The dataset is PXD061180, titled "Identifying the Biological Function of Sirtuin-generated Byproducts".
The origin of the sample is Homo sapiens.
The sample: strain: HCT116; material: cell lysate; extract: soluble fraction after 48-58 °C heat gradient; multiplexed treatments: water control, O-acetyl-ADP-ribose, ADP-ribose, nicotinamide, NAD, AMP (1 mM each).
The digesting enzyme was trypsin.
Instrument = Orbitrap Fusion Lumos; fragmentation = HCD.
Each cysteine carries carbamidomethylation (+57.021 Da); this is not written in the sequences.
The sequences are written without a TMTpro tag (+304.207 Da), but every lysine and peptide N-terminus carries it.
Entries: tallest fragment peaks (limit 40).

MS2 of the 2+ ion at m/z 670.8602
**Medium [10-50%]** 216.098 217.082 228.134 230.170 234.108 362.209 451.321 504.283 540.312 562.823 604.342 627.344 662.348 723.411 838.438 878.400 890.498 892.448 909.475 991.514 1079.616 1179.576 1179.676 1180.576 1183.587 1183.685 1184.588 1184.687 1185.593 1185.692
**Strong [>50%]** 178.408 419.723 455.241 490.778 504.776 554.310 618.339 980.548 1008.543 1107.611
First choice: RFDDAVVQS - 0.99
Formula: C52[13C]7H94N14[15N]2O19; Calculated monoisotopic mass: 1339.7057 Da; Share of listed intensity explained: 62%; Source protein: Heat shock cognate 71 kDa protein (HSPA8, P11142); Location: 77-85; Observed mass: 1339.706 Da; Peptide ends: one end was not made by the enzyme
Fragment matches: {"b6++": 504.776, "b6+": 1008.543, "b7++": 554.310, "b4++": 419.723, "b8++": 618.339, "b7+": 1107.611, "b5++": 455.241, "a6+": 980.548, "a7+": 1079.616, "y2-H2O+": 216.098, "b4+": 838.438, "b5+": 909.475, "y2-NH3+": 217.082, "int(VQ)": 228.134, "y2+": 234.108, "b5-NH3+": 892.448, "precursor-NH3++": 662.348, "b6-NH3+": 991.514, "b3+": 723.411}